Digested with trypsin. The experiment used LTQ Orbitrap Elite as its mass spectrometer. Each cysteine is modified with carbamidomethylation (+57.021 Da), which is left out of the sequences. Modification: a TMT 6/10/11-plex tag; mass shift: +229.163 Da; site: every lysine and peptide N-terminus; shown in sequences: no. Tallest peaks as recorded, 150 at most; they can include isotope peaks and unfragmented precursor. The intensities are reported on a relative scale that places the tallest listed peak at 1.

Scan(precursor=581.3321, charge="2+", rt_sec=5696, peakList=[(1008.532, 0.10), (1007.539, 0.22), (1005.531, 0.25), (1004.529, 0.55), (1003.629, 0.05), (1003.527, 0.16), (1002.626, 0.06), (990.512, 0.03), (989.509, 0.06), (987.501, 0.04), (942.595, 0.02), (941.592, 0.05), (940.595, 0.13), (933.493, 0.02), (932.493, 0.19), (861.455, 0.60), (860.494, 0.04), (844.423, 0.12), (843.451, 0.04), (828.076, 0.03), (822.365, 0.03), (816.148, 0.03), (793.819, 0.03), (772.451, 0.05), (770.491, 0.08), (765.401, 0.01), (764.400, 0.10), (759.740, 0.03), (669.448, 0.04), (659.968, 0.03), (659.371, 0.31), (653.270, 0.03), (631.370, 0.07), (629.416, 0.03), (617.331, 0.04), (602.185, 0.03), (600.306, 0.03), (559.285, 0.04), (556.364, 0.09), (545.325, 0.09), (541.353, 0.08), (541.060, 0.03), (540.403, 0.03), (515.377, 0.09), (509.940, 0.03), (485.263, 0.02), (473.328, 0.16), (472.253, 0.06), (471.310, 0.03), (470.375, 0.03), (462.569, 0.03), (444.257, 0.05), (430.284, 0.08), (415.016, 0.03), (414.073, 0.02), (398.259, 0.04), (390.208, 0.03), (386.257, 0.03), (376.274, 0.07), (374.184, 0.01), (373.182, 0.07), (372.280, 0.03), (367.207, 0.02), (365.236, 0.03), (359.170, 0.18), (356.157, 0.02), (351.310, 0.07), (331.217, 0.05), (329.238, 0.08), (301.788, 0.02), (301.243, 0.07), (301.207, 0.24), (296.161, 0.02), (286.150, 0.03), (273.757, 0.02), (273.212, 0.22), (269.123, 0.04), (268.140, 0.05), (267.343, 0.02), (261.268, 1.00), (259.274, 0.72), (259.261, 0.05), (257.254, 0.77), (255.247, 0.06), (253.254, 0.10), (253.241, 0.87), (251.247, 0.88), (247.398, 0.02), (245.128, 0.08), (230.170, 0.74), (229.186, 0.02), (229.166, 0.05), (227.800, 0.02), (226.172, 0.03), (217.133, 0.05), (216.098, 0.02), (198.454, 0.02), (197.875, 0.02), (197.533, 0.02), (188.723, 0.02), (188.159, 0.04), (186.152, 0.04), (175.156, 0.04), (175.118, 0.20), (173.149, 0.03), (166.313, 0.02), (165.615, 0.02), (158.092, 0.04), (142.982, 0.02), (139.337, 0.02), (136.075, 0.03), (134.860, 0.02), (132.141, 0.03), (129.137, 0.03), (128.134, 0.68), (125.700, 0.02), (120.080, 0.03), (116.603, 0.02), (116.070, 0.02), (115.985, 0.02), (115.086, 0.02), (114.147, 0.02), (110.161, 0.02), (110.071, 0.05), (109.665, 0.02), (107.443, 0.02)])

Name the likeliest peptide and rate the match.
{"APFNLSQR": "99%"}

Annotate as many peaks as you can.
  230.170 tag ion
  128.134 reporter ion
  861.455 y7+
  659.371 b4+
  301.207 b1+
  273.212 a1+
  175.118 y1+
  844.423 y7-NH3+
  764.400 y6+
  545.325 b3+
  373.182 y3-NH3+
  631.370 a4+
  772.451 b5+
  398.259 b2+
  158.092 y1-NH3+
  617.331 y5+
  843.451 y7-H2O+
  286.150 y2-NH3+
  390.208 y3+
  120.080 imm. F
  600.306 y5-NH3+
  129.137 reporter ion
  374.184 y3-NH3+ isotope
  765.401 y6+ isotope

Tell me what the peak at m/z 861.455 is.
m/z 861.455: y7+, the last 7 residues (PFNLSQR), charge 1+.

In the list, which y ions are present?
y1, y3, y5, y6 and y7.